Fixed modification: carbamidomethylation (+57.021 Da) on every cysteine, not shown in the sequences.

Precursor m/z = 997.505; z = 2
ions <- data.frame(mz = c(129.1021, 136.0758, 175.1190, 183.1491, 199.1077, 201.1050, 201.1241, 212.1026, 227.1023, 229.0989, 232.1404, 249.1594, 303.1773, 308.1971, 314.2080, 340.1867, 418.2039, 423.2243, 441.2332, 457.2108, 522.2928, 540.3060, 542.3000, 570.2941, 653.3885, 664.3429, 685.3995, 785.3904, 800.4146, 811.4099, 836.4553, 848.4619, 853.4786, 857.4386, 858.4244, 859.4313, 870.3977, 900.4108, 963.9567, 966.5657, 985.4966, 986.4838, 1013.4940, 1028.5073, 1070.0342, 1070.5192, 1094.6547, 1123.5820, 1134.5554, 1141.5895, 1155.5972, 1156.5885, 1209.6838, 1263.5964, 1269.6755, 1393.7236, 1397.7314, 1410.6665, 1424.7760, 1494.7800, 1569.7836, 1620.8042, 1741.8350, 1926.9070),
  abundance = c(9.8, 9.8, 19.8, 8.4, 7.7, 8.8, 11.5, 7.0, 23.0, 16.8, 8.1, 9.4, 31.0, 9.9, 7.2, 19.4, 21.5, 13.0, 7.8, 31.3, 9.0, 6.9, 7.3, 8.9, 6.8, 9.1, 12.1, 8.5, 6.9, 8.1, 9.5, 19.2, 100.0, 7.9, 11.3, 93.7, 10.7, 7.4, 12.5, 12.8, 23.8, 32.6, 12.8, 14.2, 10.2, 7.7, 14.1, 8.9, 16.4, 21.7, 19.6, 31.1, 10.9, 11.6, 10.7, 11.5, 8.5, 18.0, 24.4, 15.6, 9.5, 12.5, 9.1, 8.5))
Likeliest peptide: YLPPIFEGNDYPNVISR
Assignment confidence: 99%
Modified residues: none
Molecular formula: C93H136N22O27
Theoretical neutral mass: 1992.9945 Da
Bonds covered: 8 of 16
Residues the ladder does not order: Y1-L2, P4-I5, G8-D10, P12-S16
Ion assignments: 175.12 [y1], 685.40 [y6], 848.46 [y7], 1134.56 [y10], 1263.60 [y11], 1410.67 [y12], 1620.80 [y14], 859.43 [y15^2+], 249.16 [a2], 308.20 [internal-LPP], 136.08 [immonium Y]

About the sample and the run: The sample: organism: Metallosphaera javensis; material: whole cells; treatment: none (host monoculture). Protein cleavage by trypsin. Data were collected with HCD fragmentation on Orbitrap Exploris 480.